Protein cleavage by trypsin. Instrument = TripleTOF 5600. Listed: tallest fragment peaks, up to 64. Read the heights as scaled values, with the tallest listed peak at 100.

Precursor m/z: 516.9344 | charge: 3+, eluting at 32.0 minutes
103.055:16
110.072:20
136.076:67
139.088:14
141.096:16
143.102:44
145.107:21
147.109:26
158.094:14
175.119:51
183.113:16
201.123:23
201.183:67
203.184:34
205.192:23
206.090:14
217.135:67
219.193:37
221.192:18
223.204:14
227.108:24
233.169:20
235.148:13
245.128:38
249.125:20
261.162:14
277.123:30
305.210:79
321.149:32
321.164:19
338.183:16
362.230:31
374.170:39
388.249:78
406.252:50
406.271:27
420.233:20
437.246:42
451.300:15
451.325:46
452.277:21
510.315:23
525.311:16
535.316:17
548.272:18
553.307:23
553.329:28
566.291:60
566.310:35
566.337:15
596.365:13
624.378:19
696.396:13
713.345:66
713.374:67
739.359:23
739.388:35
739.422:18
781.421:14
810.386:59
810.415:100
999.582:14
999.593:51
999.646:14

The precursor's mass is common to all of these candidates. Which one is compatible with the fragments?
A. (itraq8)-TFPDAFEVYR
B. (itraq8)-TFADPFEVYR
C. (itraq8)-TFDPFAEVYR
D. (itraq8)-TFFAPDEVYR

(itraq8)-TFADPFEVYR, choice B.

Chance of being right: 0.99
Peaks accounted for: 175.12 y1; 338.18 y2; 437.25 y3; 566.29 y4; 713.37 y5; 810.42 y6; 553.33 b2; 624.38 b3; 739.39 b4; 158.09 y1-NH3; 535.32 b2-H2O; 596.37 a3; 374.17 int(PFE); 136.08 Y immonium